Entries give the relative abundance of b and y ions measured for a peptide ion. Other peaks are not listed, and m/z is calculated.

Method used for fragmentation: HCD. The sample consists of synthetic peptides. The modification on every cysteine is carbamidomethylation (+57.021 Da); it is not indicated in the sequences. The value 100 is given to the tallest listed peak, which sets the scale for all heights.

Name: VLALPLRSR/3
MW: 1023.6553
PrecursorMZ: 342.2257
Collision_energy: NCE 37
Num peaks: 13
175.12 19 y1+
213.16 8 b2+
262.15 14 y2+
266.17 4 y4++
314.70 100 y5++
371.24 25 y6++
406.76 47 y7++
418.25 3 y3+
463.30 22 y8++
531.34 6 y4+
628.39 53 y5+
741.47 3 y6+
812.51 5 y7+

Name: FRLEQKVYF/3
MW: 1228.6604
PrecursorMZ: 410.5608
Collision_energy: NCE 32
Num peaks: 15
152.59 2 b2++
166.09 100 y1+
273.66 4 b4++
304.18 59 b2+
329.15 18 y2+
401.73 3 b6++
417.26 21 b3+
451.27 32 b7++
532.80 8 b8++
541.80 3 y8++
546.30 49 b4+
556.31 8 y4+
674.36 51 b5+
802.46 42 b6+
901.53 4 b7+

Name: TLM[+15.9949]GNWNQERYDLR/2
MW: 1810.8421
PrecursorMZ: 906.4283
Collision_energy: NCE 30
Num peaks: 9
175.12 8 y1+
215.14 2 b2+
288.20 100 y2+
566.29 2 y4+
697.33 1 y10++
722.39 3 y5+
725.84 1 y11++
1524.65 21 b12+
1637.74 1 b13+

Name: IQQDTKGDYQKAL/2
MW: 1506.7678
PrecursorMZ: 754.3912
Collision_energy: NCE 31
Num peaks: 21
132.10 5 y1+
203.14 7 y2+
242.15 100 b2+
331.23 54 y3+
370.21 20 b3+
459.29 6 y4+
485.24 12 b4+
525.25 4 b9++
586.28 9 b5+
622.36 12 y5+
633.82 12 y11++
653.33 16 b11++
688.84 81 b12++
697.85 28 y12++
794.40 13 y7+
886.43 17 b8+
1023.55 12 y9+
1049.49 15 b9+
1138.57 14 y10+
1177.55 25 b10+
1266.63 24 y11+

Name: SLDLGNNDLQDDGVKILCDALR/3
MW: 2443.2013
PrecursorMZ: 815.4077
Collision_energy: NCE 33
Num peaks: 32
175.12 14 y1+
201.12 79 b2+
288.20 4 y2+
316.15 100 b3+
359.24 31 y3+
429.23 2 b4+
474.27 7 y4+
494.78 7 y8++
544.32 1 y9++
572.83 7 y10++
600.30 2 b6+
630.34 13 y11++
634.30 28 y5+
687.86 12 y12++
714.34 2 b7+
747.38 49 y6+
751.89 17 y13++
808.43 30 y14++
860.47 39 y7+
865.94 21 y15++
922.96 21 y16++
979.98 16 y17++
988.56 32 y8+
1008.49 66 y18++
1065.04 13 y19++
1087.63 5 y9+
1122.55 18 y20++
1144.65 29 y10+
1259.68 15 y11+
1374.70 21 y12+
1502.76 12 y13+
1615.85 3 y14+

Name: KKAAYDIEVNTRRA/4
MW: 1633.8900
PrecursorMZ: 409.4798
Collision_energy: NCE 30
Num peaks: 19
129.10 12 b2++
246.16 1 y2+
257.20 1 b2+
281.67 1 b5++
309.18 3 y5++
320.19 2 y8+++
328.23 2 b3+
339.18 3 b6++
358.71 30 y6++
399.27 3 b4+
423.23 100 y7++
479.78 67 y8++
502.94 2 y13+++
537.29 59 y9++
562.33 2 b5+
618.82 5 y10++
654.34 2 y11++
677.36 7 b6+
689.86 3 y12++

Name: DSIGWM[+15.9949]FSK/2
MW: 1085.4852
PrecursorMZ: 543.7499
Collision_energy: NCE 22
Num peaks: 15
147.11 6 y1+
203.07 24 b2+
234.14 7 y2+
316.15 15 b3+
373.17 13 b4+
386.18 3 y6++
442.72 79 y7++
486.24 5 y8++
528.25 14 y4+
559.25 3 b5+
706.29 1 b6+
714.33 19 y5+
771.35 100 y6+
884.43 12 y7+
940.39 1 b8+